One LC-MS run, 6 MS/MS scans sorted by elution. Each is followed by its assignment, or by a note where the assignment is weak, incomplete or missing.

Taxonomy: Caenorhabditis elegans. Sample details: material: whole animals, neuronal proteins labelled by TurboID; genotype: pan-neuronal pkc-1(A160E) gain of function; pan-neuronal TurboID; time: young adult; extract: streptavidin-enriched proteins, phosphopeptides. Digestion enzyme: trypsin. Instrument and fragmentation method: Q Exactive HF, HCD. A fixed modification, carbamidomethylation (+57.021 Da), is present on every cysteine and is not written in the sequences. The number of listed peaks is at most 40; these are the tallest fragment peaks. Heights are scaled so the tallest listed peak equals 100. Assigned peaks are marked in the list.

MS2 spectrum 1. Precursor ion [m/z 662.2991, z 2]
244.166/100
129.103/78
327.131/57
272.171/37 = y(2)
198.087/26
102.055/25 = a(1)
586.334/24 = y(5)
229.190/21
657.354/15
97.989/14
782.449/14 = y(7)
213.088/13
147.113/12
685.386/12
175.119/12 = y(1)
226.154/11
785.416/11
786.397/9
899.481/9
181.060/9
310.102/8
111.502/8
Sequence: ESSAS(+79.97)PVNSLPR, medium; ESS(+79.97)ASPVNSLPR, very low
Too few site-determining ions to place the modification firmly.
Neutral mass: 1322.584 Da

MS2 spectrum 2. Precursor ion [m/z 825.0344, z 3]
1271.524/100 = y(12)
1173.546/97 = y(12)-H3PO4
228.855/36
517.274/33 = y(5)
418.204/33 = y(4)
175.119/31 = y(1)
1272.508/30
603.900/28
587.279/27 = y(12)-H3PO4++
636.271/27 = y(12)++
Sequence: SAESSNLNQTAVPSTSTNS(+79.97)VGGER, very low; SAESSNLNQTAVPSTS(+79.97)TNSVGGER, very low; SAESSNLNQTAVPSTST(+79.97)NSVGGER, very low; SAESSNLNQTAVPST(+79.97)STNSVGGER, very low
Too few site-determining ions to place the modification firmly.
Neutral mass: 2472.081 Da

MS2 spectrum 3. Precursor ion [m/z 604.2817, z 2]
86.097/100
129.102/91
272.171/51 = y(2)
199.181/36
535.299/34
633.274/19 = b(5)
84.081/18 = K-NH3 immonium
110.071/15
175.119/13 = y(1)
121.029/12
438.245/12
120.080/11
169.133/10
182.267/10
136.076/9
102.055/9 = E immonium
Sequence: TNEKCATMPR, medium
Neutral mass: 1206.549 Da

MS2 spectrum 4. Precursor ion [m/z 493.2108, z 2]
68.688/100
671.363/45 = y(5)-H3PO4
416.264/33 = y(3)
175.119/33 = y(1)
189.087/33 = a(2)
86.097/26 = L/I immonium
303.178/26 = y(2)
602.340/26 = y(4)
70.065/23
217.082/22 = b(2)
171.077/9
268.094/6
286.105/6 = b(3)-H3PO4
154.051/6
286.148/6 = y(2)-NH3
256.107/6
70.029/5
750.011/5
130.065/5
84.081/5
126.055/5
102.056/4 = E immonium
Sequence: SES(+79.97)WIQR, fairly high
Mods: phosphorylation on S3; Chemical formula: C39H61N12O16P; Precursor mass error: +0.4 ppm; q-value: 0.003; Protein: GYF domain-containing protein gyf-1 (gyf-1, Q09237); Protein's organism: Caenorhabditis elegans; Neutral mass: 984.407 Da

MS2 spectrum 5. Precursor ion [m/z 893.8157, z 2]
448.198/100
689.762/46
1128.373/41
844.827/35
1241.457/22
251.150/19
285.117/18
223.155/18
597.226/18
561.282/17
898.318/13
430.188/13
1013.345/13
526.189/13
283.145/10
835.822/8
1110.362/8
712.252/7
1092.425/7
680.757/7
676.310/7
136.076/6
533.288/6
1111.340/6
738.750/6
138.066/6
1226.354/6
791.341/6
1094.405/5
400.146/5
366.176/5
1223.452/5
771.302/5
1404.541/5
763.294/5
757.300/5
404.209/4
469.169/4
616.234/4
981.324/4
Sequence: no confident match
Neutral mass: 1785.617 Da

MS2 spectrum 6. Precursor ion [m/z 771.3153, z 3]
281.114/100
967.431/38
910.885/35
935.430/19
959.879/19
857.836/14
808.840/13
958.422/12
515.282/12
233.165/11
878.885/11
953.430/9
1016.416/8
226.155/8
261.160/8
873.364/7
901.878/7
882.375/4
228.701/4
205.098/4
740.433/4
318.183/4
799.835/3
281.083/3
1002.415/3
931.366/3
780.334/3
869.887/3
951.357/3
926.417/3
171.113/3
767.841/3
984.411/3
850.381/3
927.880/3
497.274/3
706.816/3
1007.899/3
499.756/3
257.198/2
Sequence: no peptide assigned
Neutral mass: 2310.924 Da